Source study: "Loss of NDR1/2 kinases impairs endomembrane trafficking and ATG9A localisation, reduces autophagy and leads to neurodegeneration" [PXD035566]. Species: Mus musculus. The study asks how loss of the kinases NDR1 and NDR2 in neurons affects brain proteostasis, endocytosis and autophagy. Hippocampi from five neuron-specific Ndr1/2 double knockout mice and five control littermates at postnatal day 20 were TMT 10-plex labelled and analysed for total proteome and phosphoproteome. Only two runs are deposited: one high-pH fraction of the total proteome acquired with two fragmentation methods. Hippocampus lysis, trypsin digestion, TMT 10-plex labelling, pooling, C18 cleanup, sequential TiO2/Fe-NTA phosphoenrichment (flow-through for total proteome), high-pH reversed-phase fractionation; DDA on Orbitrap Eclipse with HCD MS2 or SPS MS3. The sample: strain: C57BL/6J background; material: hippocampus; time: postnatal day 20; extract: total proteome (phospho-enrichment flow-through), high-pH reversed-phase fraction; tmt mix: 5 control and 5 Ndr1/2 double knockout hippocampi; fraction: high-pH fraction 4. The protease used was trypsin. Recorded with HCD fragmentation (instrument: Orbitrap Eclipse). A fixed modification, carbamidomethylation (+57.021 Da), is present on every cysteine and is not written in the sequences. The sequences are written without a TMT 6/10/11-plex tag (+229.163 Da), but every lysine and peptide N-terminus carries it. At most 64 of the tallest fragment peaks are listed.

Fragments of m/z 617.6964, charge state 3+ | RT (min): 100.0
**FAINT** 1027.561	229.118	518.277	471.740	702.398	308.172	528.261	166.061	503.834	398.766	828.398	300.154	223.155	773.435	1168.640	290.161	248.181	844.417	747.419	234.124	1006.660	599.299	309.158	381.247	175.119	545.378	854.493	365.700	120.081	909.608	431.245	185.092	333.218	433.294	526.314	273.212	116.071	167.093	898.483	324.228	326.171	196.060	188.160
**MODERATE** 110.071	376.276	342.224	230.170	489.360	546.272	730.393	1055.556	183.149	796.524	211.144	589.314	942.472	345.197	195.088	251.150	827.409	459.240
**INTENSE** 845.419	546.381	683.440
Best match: DNSALDPIIHGLK
Assignment confidence: near certain, 99%
PTMs: only the fixed ones
Calculated mass: 1850.0667 Da
Explained intensity: 90%
Neutral mass: 1850.067 Da
Residues whose order the peaks leave open: A4-L5
Ion assignments: {"376.276": "y1", "489.360": "y2", "546.381": "y3", "683.440": "y4", "342.224": "y4(2+)", "796.524": "y5", "398.766": "y5(2+)", "909.608": "y6", "1006.660": "y7", "503.834": "y7(2+)", "345.197": "b1", "459.240": "b2", "546.272": "b3", "730.393": "b5", "845.419": "b6", "942.472": "b7", "1055.556": "b8", "1168.640": "b9", "528.261": "b3-H2O", "599.299": "b4-H2O", "827.409": "b6-H2O", "828.398": "b6-NH3", "431.245": "a2", "518.277": "a3", "702.398": "a5", "1027.561": "a8", "167.093": "int. HG-CO", "183.149": "int. PI-CO", "195.088": "int. HG", "211.144": "int. PI", "223.155": "int. IH-CO", "229.118": "int. LD", "251.150": "int. IH", "300.154": "int. ALD", "308.172": "int. IHG", "324.228": "int. PII", "326.171": "int. LDP", "110.071": "Imm-H", "230.170": "tag ion"}